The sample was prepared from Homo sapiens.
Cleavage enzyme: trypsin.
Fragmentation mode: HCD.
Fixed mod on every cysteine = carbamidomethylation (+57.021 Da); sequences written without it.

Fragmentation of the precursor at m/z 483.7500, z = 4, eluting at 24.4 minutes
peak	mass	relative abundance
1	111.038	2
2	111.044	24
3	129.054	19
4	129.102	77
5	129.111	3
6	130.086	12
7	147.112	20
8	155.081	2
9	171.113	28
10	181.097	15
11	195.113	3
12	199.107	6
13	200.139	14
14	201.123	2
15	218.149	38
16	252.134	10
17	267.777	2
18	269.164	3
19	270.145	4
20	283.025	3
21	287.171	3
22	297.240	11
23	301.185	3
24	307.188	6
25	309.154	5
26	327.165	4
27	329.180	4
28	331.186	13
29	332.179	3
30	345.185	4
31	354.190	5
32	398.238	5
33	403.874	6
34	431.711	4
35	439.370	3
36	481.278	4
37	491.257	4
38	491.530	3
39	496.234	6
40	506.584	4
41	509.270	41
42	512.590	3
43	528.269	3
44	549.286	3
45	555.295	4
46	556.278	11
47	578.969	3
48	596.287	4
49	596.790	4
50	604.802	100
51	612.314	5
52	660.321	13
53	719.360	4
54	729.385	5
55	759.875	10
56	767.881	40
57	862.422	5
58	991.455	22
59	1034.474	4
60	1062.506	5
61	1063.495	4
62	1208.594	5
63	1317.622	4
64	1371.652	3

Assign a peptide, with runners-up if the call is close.
PTAKPTQPGPRPGGNEEAK, highly likely, 90%

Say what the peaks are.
[(147.112, "y1"), (218.149, "y2"), (556.278, "y11 2+"), (1208.594, "y12"), (604.802, "y12 2+"), (719.360, "y14 2+"), (767.881, "y15 2+"), (612.314, "y18 3+"), (199.107, "b2"), (270.145, "b3"), (398.238, "b4"), (129.102, "y1-H2O"), (130.086, "y1-NH3"), (200.139, "y2-H2O"), (201.123, "y2-NH3"), (329.180, "y3-H2O"), (596.287, "y12-NH3 2+"), (660.321, "y13-NH3 2+"), (181.097, "b2-H2O"), (252.134, "b3-H2O"), (354.190, "b7-NH3 2+"), (171.113, "a2"), (155.081, "internal PG"), (301.185, "internal TAK"), (309.154, "internal PTQ-H2O"), (327.165, "internal PTQ"), (129.111, "immonium R"), (596.790, "y12-NH3 2+ M+1")]

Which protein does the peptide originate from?
Fibroblast growth factor-binding protein 2 (FGFBP2, Q9BYJ0), residues 181 to 199.

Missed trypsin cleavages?
Zero missed sites.

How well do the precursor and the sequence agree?
Theory gives m/z 483.7538; the error is then -7.9 ppm.

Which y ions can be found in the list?
y1, y2, y11, y12, y14, y15 and y18.